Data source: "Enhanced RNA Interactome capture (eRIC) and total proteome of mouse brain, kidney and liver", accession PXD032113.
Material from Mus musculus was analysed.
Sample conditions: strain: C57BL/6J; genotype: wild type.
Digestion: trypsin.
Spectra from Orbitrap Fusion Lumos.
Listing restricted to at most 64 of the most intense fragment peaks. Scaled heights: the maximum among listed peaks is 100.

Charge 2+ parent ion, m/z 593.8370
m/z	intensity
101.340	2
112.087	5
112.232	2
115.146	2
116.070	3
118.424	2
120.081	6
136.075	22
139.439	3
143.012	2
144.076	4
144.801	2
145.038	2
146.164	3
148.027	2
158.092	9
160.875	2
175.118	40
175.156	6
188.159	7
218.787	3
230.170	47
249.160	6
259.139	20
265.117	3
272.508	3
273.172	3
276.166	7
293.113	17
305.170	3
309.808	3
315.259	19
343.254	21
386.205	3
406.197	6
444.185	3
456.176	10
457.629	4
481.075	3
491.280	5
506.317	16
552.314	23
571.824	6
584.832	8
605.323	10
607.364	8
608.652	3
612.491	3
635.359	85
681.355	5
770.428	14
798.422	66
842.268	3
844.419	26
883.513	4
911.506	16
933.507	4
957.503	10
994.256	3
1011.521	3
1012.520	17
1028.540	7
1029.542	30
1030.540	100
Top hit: (tmt)-LYEYITR
How sure: 99%
Explained intensity: 63%
Cleavages seen: 6 of 6
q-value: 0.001
Protein: DNA topoisomerase 3-beta-1 (Top3b, Q9Z321)
Protein positions: 408-414
Precursor neutral mass: 1185.659 Da
Order not shown by the fragments: none
Peak annotations:
635.36	b3
798.42	b4
230.17	whole tag
175.12	y1
844.42	y6
552.31	y4
136.08	imm. Y
343.25	b1
259.14	y2-17
315.26	a1
293.11	int. YE
911.51	b5
506.32	b2
770.43	a4
456.18	int. YEY
158.09	y1-17
584.83	prec-18^2
607.36	a3
276.17	y2
406.20	int. EYI
112.09	imm. R-17
681.36	y5
883.51	a5
265.12	int. YE-28